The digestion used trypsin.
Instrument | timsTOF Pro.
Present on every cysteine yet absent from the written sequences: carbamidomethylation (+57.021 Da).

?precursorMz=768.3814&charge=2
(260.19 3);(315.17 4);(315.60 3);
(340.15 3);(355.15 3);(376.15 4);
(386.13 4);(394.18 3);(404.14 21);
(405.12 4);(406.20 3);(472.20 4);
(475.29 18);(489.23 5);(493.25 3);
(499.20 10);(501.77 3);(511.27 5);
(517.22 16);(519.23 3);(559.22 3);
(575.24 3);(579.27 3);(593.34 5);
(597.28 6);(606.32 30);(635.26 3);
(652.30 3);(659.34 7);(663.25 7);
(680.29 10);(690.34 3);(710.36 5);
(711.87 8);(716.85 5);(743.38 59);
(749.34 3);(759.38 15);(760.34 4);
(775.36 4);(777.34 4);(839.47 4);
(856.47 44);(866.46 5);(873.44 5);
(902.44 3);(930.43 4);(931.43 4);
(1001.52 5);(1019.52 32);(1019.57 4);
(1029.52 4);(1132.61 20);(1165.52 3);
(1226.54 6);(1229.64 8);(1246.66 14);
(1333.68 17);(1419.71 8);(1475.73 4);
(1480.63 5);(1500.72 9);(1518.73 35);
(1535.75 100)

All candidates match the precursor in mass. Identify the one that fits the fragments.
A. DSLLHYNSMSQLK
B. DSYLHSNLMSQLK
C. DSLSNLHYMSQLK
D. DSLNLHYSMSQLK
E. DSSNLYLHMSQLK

Final answer: E, DSSNLYLHMSQLK. The matched b and y ions number 5 for A, 5 for B, 7 for C, 5 for D and 13 for E.

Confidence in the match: 0.99
Peaks accounted for:
1535.75: parent
743.38: y6
856.47: y7
1019.52: y8
606.32: y5
404.14: b4
1132.61: y9
475.29: y4
1333.68: y11
517.22: b5
759.38: parent-H2O^2
1246.66: y10
680.29: b6
1229.64: y10-NH3
663.25: b6-NH3
489.23: a5
1001.52: y8-H2O
386.13: b4-H2O
775.36: b7-H2O
315.17: SNL internal
930.43: b8
260.19: y2
902.44: a8